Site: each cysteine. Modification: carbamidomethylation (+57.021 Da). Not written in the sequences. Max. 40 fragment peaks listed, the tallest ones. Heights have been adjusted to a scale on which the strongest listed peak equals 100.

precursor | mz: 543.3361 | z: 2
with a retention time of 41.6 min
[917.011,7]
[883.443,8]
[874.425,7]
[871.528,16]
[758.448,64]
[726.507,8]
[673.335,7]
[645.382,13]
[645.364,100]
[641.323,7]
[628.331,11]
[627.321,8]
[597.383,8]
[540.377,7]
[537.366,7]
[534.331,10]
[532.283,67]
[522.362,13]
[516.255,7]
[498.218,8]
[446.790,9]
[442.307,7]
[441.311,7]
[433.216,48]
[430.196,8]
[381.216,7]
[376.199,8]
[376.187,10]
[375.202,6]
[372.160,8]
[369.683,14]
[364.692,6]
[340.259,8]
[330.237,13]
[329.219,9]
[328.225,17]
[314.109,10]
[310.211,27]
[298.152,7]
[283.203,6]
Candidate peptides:
1. LTILLVGSGGR (almost certain)
Modifications: none | Molecular formula: C48H88N14O14 | Precursor error: -2.6 ppm | Protein: Phosphoribosylamine--glycine ligase (purD, Q9ABD2) | Location: 4-14 | Organism: Caulobacter vibrioides | Observed mass: 1084.658 Da | Order not shown by the fragments: L1-T2, S8-R11
Matched peaks: 645.364 -> y7 | 532.283 -> y6 | 758.448 -> y8 | 433.216 -> y5 | 310.211 -> b3-H2O | 328.225 -> b3 | 871.528 -> y9 | 628.331 -> y7-NH3 | 534.331 -> parent-H2O++ | 376.199 -> y4 | 340.259 -> int(ILL) | 441.311 -> b4

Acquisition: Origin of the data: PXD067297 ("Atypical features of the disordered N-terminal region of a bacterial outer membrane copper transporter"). In terms of species, the sample is from Caulobacter vibrioides NA1000. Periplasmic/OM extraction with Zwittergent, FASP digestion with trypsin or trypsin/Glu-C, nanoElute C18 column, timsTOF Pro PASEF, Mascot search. The sample: strain: NA1000; medium: PYE. Proteolysis was carried out with trypsin. Mass spectrometer used: timsTOF Pro.